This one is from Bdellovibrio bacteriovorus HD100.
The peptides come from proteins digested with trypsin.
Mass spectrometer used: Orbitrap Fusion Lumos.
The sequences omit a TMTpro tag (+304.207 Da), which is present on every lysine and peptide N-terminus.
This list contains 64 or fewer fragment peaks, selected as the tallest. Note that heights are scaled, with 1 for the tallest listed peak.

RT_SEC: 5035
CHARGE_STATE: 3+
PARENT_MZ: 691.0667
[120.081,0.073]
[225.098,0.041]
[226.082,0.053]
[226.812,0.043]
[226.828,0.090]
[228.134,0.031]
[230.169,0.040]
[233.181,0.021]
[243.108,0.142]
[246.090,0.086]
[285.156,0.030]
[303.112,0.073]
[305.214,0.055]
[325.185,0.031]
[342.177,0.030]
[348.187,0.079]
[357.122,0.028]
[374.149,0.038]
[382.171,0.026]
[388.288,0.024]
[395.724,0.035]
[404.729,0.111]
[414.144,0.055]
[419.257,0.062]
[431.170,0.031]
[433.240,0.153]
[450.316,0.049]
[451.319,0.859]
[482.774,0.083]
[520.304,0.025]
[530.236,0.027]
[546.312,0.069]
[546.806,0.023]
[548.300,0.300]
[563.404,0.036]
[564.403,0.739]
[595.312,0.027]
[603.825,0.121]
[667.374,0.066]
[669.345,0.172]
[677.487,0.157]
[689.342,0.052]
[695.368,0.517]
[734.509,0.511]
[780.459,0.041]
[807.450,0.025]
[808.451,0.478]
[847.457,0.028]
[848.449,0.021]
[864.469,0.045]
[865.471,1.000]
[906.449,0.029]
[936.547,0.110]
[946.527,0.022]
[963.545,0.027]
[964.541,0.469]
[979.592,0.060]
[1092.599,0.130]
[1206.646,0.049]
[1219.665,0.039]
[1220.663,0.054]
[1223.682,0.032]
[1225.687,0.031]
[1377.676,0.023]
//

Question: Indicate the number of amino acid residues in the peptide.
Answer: Peptide length = 13 residues.

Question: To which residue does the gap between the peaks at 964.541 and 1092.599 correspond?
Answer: Measured gap 128.058 versus residue mass 128.059: a match to glutamine (Q).

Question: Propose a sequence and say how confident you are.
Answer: NEFLGVQNMGLIK
Confidence: high, 99%

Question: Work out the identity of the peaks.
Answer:
451.319 → y1+
564.403 → y2+
677.487 → y3+
734.509 → y4+
979.592 → y6+
419.257 → b1+
548.300 → b2+
695.368 → b3+
808.451 → b4+
865.471 → b5+
964.541 → b6+
1092.599 → b7+
1206.646 → b8+
847.457 → b5-H2O+
848.449 → b5-NH3+
946.527 → b6-H2O+
1377.676 → b10-NH3+
520.304 → a2+
667.374 → a3+
780.459 → a4+
936.547 → a6+
228.134 → int(VQ)
243.108 → int(QN)
246.090 → int(NM)
285.156 → int(GVQ)
303.112 → int(NMG)
342.177 → int(VQN)
374.149 → int(QNM)
431.170 → int(QNMG)
120.081 → immonium F
305.214 → tag ion